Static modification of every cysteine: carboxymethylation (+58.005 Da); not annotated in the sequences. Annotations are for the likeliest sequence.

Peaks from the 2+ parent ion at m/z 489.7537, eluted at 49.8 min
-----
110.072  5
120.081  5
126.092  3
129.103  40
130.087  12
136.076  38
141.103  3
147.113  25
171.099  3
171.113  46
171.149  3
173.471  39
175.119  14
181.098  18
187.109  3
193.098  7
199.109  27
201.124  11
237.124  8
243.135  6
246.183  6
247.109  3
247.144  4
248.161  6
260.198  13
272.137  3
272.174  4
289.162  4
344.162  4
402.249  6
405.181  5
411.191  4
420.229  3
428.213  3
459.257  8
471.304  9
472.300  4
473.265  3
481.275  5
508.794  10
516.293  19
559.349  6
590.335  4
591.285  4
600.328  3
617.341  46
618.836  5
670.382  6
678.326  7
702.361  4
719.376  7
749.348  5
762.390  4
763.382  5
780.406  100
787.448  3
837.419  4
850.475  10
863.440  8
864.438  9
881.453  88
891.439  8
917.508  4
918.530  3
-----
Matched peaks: imm Y at 136.076, a2 at 171.113, y1 at 175.119, b2-H2O at 181.098, b2 at 199.109, y2-NH3 at 272.137, y2 at 289.162, b3-H2O at 344.162, y3 at 402.249, y4 at 516.293, y5 at 617.341, y6-H2O at 762.390, y6-NH3 at 763.382, y6 at 780.406, y7-H2O at 863.440, y7 at 881.453
Candidate: PTYTNLNR
Estimated confidence: confident, 99%
Mods: none; Calculated monoisotopic mass: 977.4930 Da; Precursor mass error: -0.2 ppm; Bond coverage: 7 of 7; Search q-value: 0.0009

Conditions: This one is from Homo sapiens. Sample conditions: material: immortalized podocytes, streptavidin pulldown; treatment: BioID bait Rac1; genotype: wild type. Proteins were cut into peptides with trypsin. MS instrument: Orbitrap Fusion.